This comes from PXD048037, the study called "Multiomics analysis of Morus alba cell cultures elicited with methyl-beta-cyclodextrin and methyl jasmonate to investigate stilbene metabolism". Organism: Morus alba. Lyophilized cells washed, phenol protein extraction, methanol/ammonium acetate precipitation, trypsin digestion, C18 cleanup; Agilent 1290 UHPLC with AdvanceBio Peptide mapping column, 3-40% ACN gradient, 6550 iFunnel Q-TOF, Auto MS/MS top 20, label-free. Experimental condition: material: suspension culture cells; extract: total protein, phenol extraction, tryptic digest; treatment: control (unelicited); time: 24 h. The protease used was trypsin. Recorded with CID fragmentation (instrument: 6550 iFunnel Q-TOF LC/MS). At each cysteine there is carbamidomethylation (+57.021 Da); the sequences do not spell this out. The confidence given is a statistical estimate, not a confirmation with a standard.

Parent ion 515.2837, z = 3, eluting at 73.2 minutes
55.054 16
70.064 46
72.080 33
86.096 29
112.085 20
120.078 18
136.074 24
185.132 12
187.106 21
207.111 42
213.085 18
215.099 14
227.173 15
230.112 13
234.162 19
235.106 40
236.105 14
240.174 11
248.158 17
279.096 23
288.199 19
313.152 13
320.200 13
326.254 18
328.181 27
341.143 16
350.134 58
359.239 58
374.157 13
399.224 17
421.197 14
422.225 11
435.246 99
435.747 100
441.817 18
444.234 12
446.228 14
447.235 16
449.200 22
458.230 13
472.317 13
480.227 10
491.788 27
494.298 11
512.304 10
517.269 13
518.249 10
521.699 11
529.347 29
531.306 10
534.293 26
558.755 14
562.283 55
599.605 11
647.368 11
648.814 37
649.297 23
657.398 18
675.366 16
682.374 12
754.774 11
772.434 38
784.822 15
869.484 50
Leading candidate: AYDVLIPDQGIALR, probability 0.90
Mods: none
Formula: C70H114N18O21
Explained intensity: 62%
Bonds covered: 11 of 13
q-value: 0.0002
Neutral mass: 1542.829 Da
Residues the ladder does not order: A1-Y2, L13-R14
Matched peaks:
- 70.064: immonium P
- 72.080: immonium V
- 86.096: immonium L/I
- 112.085: immonium R-NH3
- 136.074: immonium Y
- 207.111: a_2
- 213.085: int. PD
- 227.173: int. LI
- 235.106: b_2
- 279.096: int. YD
- 288.199: y_2
- 341.143: int. PDQ
- 350.134: b_3
- 359.239: y_3
- 435.246: y_8++
- 435.747: y_8++ 13C
- 449.200: b_4
- 472.317: y_4
- 491.788: y_9++
- 529.347: y_5
- 534.293: a_5
- 562.283: b_5
- 657.398: y_6
- 675.366: b_6
- 772.434: b_7
- 869.484: y_8